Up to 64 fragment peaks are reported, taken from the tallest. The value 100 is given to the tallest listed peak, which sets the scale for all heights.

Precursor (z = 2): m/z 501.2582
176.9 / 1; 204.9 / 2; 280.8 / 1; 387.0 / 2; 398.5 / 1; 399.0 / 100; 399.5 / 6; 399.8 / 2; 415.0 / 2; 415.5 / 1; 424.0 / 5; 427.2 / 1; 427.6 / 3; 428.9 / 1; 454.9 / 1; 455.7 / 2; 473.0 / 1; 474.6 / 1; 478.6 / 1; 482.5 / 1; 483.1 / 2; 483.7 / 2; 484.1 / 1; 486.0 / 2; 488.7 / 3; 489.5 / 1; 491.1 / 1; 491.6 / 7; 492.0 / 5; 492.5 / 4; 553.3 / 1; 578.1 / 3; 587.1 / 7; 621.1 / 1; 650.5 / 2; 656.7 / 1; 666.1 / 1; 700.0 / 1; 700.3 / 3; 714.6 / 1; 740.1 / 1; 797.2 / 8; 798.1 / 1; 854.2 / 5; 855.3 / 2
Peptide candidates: {"FGPIYNYK": "99%"}
Modifications: none | Molecular formula: C50H68N10O12 | Calculated monoisotopic mass: 1000.5018 Da | Mass error: +0.0 ppm | Backbone bonds with an ion: 5 of 7 | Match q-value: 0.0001 | Source protein: C4b-binding protein alpha chain (C4BPA, P04003) | Organism: Homo sapiens | Termini: one end was not made by the enzyme
Matched peaks:
176.9 / 1 "?"; 204.9 / 2 "b2"; 280.8 / 1 "?"; 387.0 / 2 "?"; 398.5 / 1 "?"; 399.0 / 100 "y6(2+)"; 399.5 / 6 "?"; 399.8 / 2 "?"; 415.0 / 2 "b4"; 415.5 / 1 "?"; 424.0 / 5 "y3"; 427.2 / 1 "?"; 427.6 / 3 "y7(2+)"; 428.9 / 1 "?"; 454.9 / 1 "?"; 455.7 / 2 "?"; 473.0 / 1 "?"; 474.6 / 1 "?"; 478.6 / 1 "?"; 482.5 / 1 "?"; 483.1 / 2 "?"; 483.7 / 2 "?"; 484.1 / 1 "?"; 486.0 / 2 "?"; 488.7 / 3 "?"; 489.5 / 1 "?"; 491.1 / 1 "?"; 491.6 / 7 "?"; 492.0 / 5 "p-18(2+)"; 492.5 / 4 "?"; 553.3 / 1 "?"; 578.1 / 3 "b5"; 587.1 / 7 "y4"; 621.1 / 1 "?"; 650.5 / 2 "?"; 656.7 / 1 "?"; 666.1 / 1 "?"; 700.0 / 1 "?"; 700.3 / 3 "y5"; 714.6 / 1 "?"; 740.1 / 1 "?"; 797.2 / 8 "y6"; 798.1 / 1 "y6 iso1"; 854.2 / 5 "y7"; 855.3 / 2 "?"

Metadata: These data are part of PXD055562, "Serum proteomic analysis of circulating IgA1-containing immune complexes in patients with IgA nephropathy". Sample species: Homo sapiens. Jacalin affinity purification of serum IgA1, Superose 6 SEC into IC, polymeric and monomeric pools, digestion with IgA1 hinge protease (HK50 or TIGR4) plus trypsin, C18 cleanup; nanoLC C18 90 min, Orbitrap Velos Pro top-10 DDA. Proteolysis was carried out with trypsin. Acquired on LTQ Orbitrap Velos with CID. Expect fragment mass errors of up to 0.5 m/z.